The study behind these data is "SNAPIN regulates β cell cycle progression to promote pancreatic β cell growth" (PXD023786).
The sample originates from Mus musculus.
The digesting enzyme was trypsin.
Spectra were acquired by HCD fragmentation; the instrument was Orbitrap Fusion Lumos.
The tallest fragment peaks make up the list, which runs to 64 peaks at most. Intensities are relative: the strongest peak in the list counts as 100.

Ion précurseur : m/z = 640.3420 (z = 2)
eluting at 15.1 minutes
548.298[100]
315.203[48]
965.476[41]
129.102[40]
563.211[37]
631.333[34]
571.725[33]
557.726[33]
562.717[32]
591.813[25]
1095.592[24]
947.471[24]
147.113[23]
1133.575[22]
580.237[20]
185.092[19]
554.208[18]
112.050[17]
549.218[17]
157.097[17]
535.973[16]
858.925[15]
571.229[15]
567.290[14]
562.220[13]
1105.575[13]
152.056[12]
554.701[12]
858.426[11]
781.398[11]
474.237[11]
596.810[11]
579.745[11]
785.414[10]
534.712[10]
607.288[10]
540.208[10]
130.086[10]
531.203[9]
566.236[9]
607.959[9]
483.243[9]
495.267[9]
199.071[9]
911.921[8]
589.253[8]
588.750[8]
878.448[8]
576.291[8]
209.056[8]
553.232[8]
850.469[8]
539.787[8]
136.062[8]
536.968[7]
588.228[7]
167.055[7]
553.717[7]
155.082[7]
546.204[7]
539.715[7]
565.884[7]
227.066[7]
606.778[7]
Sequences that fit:
1. PSPGRPQSASPAK	99%
Mods: none
Theoretical neutral mass: 1278.6680 Da
Precursor mass error: +1.1 ppm
Explained intensity: 49%
Cleavages seen: 6 of 12
Protein match: Paralemmin-1 (Palm, Q9Z0P4)
Residues: 115-127
Precursor neutral mass: 1278.669 Da
Order taken from the database: P3-R5, P6-A9, P11-A12
Peaks accounted for: y11^2 at 548.298, y3 at 315.203, b10 at 965.476, y1-H2O at 129.102, precursor-H2O^2 at 631.333, y12^2 at 591.813, y11 at 1095.592, b10-H2O at 947.471, y1 at 147.113, b12 at 1133.575, b2 at 185.092, a2 at 157.097, b12^2 at 567.290, a12 at 1105.575, b10-H2O^2 at 474.237, y8 at 785.414, y1-NH3 at 130.086, b10^2 at 483.243, b5 at 495.267, b9 at 878.448, y11-NH3^2 at 539.787, internal-PG at 155.082